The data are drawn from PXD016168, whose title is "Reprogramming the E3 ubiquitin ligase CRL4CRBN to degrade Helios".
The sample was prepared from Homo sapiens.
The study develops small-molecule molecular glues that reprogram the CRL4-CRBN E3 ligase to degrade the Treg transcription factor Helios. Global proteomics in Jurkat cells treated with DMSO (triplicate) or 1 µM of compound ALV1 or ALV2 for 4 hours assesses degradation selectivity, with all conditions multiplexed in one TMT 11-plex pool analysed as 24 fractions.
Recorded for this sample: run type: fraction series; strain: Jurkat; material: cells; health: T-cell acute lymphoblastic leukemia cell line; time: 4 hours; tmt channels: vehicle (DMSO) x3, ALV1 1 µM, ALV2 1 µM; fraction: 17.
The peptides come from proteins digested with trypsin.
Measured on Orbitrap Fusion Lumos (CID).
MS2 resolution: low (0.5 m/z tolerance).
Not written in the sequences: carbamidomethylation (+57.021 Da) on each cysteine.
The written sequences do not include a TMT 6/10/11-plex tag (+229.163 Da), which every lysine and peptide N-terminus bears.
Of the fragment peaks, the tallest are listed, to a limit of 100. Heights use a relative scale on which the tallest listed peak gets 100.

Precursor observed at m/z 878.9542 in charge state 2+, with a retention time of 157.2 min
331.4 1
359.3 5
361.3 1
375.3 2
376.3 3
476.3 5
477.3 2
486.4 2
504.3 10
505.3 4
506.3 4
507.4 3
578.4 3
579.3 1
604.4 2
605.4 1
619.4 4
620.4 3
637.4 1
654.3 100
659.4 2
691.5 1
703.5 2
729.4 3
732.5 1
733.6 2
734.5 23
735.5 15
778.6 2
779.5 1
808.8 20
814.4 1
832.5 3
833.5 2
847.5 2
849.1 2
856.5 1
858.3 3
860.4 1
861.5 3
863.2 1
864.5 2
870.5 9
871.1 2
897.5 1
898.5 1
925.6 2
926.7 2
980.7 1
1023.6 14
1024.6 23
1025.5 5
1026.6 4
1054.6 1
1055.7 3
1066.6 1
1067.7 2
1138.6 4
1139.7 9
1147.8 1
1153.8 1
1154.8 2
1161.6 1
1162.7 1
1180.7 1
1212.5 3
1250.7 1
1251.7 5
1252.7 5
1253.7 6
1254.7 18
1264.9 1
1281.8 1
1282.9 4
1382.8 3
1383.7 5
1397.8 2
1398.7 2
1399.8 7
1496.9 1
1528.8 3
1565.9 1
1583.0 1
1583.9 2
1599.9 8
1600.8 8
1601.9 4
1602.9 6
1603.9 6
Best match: EFLDYQLDELSR (confident)
PTMs: only the fixed ones | Elemental formula: C76[13C]4H122N17[15N]O26 | Monoisotopic mass: 1755.8882 Da | Error: +3.2 ppm | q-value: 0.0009 | Taxon: Homo sapiens | Measured neutral mass: 1755.894 Da | Residues the ladder does not order: L3-D4, Y5-Q6, L7-D8, L10-R12
Annotation: 359.3 b1, 375.3 y3, 504.3 y4, 505.3 y4 iso1, 506.3 b2, 734.5 b4, 1023.6 y8, 1025.5 b6, 1026.6 b6 iso1, 1251.7 y10, 1253.7 b8, 1382.8 b9